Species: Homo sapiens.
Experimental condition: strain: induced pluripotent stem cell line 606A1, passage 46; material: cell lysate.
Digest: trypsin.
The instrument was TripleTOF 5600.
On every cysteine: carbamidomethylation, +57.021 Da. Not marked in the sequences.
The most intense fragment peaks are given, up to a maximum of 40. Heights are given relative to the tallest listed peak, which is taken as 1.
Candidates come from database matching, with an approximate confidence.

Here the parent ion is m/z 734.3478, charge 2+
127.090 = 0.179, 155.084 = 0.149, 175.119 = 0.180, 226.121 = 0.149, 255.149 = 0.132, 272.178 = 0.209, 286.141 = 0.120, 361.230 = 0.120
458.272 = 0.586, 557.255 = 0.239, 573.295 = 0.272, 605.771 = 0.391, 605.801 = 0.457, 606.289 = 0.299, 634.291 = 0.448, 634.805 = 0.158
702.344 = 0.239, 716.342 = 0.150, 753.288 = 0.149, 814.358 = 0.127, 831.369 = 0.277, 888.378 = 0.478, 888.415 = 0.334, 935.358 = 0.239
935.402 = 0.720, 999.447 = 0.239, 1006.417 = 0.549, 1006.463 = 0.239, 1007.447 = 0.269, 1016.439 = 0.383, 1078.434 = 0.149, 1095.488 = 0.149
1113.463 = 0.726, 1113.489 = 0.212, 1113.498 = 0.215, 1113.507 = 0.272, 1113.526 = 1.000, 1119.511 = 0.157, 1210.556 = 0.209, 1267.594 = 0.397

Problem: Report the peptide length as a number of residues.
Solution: Length: 14 residues.

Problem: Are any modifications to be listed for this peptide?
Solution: Nope.

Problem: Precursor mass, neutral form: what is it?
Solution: 1466.681 Da [(m/z − 1.00728) × 2].

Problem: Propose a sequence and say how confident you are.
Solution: SLGPPQGEEDSVPR - 0.99

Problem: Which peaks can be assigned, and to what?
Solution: {"y1": 175.119, "int PQ": 226.121, "y2-NH3": 255.149, "y4": 458.272, "y10++": 557.255, "y5": 573.295, "y12++": 634.291, "y6": 702.344, "y7-NH3": 814.358, "y7": 831.369, "y8": 888.415, "y9-NH3": 999.447, "y10-H2O": 1095.488, "y10": 1113.526, "y11": 1210.556, "y12": 1267.594}

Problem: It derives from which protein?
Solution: DNA-dependent protein kinase catalytic subunit (PRKDC, P78527), residues 2107 to 2120.

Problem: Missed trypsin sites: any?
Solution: No site was missed.

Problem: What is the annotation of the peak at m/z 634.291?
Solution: The signal at m/z 634.291 corresponds to y12++, namely the last 12 residues (GPPQGEEDSVPR), charge 2+.

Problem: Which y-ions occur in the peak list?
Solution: y1, y4, y5, y6, y7, y8, y10, y11 and y12.